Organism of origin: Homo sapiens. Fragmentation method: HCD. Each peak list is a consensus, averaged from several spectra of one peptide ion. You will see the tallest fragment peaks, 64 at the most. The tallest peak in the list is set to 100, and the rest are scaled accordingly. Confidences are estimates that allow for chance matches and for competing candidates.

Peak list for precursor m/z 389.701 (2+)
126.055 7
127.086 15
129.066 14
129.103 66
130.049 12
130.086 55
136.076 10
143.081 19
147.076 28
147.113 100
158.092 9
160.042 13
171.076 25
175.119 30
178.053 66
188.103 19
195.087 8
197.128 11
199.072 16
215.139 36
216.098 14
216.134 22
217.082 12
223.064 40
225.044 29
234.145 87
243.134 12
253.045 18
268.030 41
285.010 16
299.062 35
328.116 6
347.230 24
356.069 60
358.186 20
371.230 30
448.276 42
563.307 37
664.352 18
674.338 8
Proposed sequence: NTDTLSK [99%]
PTMs: none | Monoisotopic mass: 777.3868 Da | Intensity explained: 44%
Peak identities:
y1 +K: 147.113
y2 +S: 234.145
y3 +L: 347.230
y4 +T: 448.276
y5 +D: 563.307
y6 +T: 664.352
b2 +NT: 216.098
y1-H2O: 129.103
y1-NH3: 130.086
y2-H2O: 216.134
b2-NH3: 199.072
a2: 188.103